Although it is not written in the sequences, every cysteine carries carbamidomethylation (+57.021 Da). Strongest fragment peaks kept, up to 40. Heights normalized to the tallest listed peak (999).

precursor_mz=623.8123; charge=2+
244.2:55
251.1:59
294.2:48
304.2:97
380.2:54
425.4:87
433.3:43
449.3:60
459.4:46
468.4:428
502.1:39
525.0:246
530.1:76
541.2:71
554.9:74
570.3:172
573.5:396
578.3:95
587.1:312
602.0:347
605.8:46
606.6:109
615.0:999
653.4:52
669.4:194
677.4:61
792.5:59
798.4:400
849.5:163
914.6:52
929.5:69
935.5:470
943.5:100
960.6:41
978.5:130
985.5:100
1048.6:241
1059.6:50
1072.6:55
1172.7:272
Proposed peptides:
- TPLHEVHEER [near certain]
Modified residues: none; Monoisotopic mass: 1245.6102 Da; Matched intensity: 64%; Measured neutral mass: 1245.610 Da; Order not shown by the fragments: none
Interpreted peaks:
615.0 precursor-H2O++
935.5 y7+
468.4 y7++
798.4 y6+
573.5 y9++
525.0 y8++
1048.6 y8+
669.4 y5+
570.3 y4+
943.5 b8+
304.2 y2+
578.3 b5+
677.4 b6+
449.3 b4+
1072.6 b9+
294.2 b3-H2O+
459.4 y7-H2O++
433.3 y3+

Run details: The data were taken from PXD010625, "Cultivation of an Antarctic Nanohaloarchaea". Recorded for this sample: run type: fraction series; organism: Candidatus Nanohaloarchaeum antarcticus with Halorubrum lacusprofundi (enrichment co-culture); material: cells (whole cell protein extract); extract: SDS-PAGE gel slice, in-gel trypsin digest; fraction: gel slice 52-95 kDa. The protein sample was treated with trypsin for digestion. The peptides were measured on Orbitrap Fusion Lumos. Low-resolution MS/MS; allow 0.5 m/z on fragment masses.